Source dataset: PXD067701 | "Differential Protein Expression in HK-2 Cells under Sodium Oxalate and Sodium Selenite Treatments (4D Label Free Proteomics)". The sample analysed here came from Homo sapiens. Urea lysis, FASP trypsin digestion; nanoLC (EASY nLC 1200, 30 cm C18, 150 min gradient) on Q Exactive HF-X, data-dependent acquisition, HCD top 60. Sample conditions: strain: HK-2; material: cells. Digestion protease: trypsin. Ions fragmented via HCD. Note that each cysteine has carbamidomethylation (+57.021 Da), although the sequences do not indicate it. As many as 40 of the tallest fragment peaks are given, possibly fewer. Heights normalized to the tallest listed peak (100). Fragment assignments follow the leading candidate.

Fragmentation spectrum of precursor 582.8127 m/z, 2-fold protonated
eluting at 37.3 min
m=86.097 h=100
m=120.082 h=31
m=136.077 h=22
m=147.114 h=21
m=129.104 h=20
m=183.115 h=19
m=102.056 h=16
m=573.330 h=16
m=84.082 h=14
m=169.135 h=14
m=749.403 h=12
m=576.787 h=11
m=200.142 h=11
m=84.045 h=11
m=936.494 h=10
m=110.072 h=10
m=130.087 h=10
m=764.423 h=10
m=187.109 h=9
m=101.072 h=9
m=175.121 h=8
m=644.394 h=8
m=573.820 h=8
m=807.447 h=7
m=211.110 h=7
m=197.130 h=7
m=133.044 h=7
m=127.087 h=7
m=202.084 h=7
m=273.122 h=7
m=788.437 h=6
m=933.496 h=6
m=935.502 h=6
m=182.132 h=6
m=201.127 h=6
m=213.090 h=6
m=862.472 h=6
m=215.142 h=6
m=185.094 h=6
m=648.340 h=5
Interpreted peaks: [(175.121, "y1"), (764.423, "y6"), (202.084, "b2"), (273.122, "b3"), (84.045, "imm(E-H2O)"), (86.097, "imm(L/I)"), (101.072, "imm(Q)"), (102.056, "imm(E)"), (120.082, "imm(F)")]
Candidates, best first:
  SNAQFLESIR - 0.35
Measured neutral mass: 1163.611 Da